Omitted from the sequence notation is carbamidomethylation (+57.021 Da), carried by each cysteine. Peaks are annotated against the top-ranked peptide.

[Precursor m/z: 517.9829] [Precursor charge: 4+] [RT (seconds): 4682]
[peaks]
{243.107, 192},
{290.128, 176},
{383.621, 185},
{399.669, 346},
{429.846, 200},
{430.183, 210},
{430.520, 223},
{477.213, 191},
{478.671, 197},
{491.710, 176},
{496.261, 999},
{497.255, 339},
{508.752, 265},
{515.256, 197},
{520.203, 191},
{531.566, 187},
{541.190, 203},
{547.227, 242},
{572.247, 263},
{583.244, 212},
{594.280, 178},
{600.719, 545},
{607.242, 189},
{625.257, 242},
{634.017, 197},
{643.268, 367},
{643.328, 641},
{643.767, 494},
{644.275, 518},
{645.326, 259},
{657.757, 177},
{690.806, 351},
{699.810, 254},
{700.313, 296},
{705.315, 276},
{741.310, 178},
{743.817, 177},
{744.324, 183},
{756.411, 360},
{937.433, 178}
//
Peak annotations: 496.261 = y4, 643.328 = y5 +F, 756.411 = y6 +L, 705.315 = y12++, 547.227 = b4, 600.719 = b10++
Peptide candidates:
  FHDFLGDSWGILFSHPR with a calcium ion in place of two protons (+37.947 Da) (unlocalised)	40%

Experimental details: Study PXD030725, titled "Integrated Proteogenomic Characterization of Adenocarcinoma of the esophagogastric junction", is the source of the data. Derived from Homo sapiens. Tissue ground under liquid nitrogen, lysed, TCA precipitated, trypsin digested; phosphopeptides enriched by IMAC; nanoElute reversed-phase gradient, timsTOF Pro in PASEF mode. Sample conditions: material: esophagogastric junction tissue. Protein digestion was performed with trypsin.